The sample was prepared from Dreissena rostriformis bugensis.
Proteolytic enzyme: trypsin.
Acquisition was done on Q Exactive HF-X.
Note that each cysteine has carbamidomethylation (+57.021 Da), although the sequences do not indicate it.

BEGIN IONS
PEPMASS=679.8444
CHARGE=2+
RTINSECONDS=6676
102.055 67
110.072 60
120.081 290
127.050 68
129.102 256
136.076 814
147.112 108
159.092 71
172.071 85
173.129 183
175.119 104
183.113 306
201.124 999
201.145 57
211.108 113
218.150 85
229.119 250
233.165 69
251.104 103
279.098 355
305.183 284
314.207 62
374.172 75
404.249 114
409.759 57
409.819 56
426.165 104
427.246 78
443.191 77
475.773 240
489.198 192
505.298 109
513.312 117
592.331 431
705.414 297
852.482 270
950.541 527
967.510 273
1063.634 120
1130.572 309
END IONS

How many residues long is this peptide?
Length: 12 residues.

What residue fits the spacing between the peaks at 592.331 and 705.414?
The peaks are 113.083 apart, matching leucine or isoleucine (L/I) with residue mass 113.084.

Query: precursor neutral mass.
The value is 1357.674 Da, the product of (m/z − 1.00728) and 2.

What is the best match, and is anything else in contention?
1) EVYDFLSTVSAK (near certain)

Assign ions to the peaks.
147.112 y1 +K | 218.150 y2 +A | 305.183 y3 +S | 404.249 y4 +V | 505.298 y5 +T | 592.331 y6 +S | 705.414 y7 +L | 852.482 y8 +F | 967.510 y9 +D | 1130.572 y10 +Y | 229.119 b2 +EV | 129.102 y1-H2O | 211.108 b2-H2O | 374.172 b3-H2O | 489.198 b4-H2O | 102.055 a1 | 201.124 a2 | 251.104 int(YD-CO) | 279.098 int(YD) | 426.165 int(YDF) | 120.081 immonium F | 136.076 immonium Y